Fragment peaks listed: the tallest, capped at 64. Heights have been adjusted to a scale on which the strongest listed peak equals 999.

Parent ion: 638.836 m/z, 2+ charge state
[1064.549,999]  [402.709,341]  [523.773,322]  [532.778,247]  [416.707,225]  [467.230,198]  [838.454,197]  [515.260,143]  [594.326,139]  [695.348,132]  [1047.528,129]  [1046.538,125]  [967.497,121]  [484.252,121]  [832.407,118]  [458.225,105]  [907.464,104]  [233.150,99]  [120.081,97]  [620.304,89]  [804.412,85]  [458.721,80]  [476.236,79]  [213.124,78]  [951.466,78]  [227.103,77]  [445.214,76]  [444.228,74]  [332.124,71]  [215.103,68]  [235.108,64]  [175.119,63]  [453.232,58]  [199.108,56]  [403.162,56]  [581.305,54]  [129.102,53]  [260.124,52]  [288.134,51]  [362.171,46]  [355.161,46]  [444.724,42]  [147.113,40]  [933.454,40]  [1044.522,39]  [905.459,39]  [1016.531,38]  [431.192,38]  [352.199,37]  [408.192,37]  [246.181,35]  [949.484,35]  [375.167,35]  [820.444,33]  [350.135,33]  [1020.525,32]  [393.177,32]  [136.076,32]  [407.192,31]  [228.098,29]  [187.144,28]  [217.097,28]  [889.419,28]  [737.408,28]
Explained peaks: 233.150 [y_2], 484.252 [y_4], 581.305 [y_5], 737.408 [y_6], 838.454 [y_7], 967.497 [y_8], 1064.549 [y_9], 532.778 [y_9²⁺], 213.124 [b_2], 907.464 [b_8], 1044.522 [b_9], 352.199 [y_3-H2O], 467.230 [y_4-NH3], 820.444 [y_7-H2O], 949.484 [y_8-H2O], 1046.538 [y_9-H2O], 1047.528 [y_9-NH3], 523.773 [y_9-H2O²⁺], 1016.531 [a_9], 199.108 [int PE-CO], 227.103 [int PE], 695.348 [int PETRPN]
Rank 1: [+42.0106]-AVPETRPNHTI (confidence 0.99)
Explained intensity: 53%; Backbone bonds with an ion: 8 of 10; Taxon: Homo sapiens; Order taken from the database: A1-V2, T10-I11

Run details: The sample was taken from Homo sapiens. Conditions of this sample: clinical group: histologically normal; time: adult; material: monocytes; extract: basic reversed-phase peptide fractionation; method: basic reversed-phase fractionation, LTQ Orbitrap Elite; fraction: 25. Fragmentation | HCD.